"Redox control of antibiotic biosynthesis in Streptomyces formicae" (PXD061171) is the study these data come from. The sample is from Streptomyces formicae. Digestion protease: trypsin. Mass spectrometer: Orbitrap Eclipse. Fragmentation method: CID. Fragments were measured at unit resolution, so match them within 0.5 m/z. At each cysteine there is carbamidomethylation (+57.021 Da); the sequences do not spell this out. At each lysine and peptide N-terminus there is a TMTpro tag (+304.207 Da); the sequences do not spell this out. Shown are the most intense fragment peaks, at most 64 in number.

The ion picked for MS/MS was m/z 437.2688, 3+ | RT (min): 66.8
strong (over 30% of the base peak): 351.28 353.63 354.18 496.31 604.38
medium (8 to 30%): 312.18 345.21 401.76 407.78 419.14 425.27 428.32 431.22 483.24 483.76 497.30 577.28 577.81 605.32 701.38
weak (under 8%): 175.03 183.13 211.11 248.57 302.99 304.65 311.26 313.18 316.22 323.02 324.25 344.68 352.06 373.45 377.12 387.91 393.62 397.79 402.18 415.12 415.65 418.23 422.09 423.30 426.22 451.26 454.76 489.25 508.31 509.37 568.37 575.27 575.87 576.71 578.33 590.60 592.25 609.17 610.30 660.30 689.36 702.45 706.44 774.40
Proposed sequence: LADPLALHR (0.99)
Mods: only the fixed ones | Calculated monoisotopic mass: 1308.7839 Da | Error: +0.5 ppm | Bond coverage: 8 of 8 | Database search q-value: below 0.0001 | From protein: Putative hydrolase (KY5_0542c, A0A291Q1E8) | Residues: 158-166
Labelled peaks:
* 175.03 = y1
* 312.18 = y2
* 351.28 = b4++
* 353.63 = y6++
* 407.78 = b5++
* 418.23 = b1
* 425.27 = y3
* 426.22 = y3 isotope
* 431.22 = parent-H2O+++
* 489.25 = b2
* 496.31 = y4
* 497.30 = y4 isotope
* 568.37 = b8++
* 604.38 = b3
* 605.32 = b3 isotope
* 701.38 = b4
* 702.45 = b4 isotope
* 706.44 = y6